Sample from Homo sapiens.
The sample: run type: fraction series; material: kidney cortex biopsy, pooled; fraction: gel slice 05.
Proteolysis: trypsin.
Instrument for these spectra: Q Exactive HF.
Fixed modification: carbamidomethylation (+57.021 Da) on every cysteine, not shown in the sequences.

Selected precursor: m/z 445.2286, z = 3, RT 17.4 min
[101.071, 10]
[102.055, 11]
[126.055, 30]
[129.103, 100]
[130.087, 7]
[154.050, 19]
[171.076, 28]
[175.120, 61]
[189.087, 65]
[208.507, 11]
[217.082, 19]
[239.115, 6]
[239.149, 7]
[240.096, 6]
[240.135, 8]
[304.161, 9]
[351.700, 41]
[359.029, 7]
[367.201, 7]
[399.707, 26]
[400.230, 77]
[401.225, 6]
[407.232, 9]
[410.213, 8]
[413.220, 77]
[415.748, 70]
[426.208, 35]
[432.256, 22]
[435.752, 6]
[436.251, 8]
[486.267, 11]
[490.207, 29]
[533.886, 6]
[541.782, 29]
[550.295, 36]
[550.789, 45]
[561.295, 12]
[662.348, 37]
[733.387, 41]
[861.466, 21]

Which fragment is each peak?
y1+ +R (175.120) | y2+ +E (304.161) | y3+ +K (432.256) | y4+ +E (561.295) | y5+ +T (662.348) | y6+ +A (733.387) | y6++ (367.201) | y7+ +K (861.466) | b2+ +SE (217.082) | y8-H2O++ (486.267) | y9-H2O++ (550.295) | y9-NH3++ (550.789) | a2+ (189.087) | imm. Q (101.071) | imm. E (102.055)

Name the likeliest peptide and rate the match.
SEQQKATEKER (confidence 0.99)

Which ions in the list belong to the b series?
b2.

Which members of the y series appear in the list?
y1, y2, y3, y4, y5, y6 and y7.

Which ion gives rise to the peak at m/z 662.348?
The ion at m/z 662.348 is y5+, corresponding to the last 5 residues (TEKER), charge 1+.

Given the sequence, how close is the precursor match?
Using the theoretical m/z of 445.2284, one obtains an error of +0.5 ppm.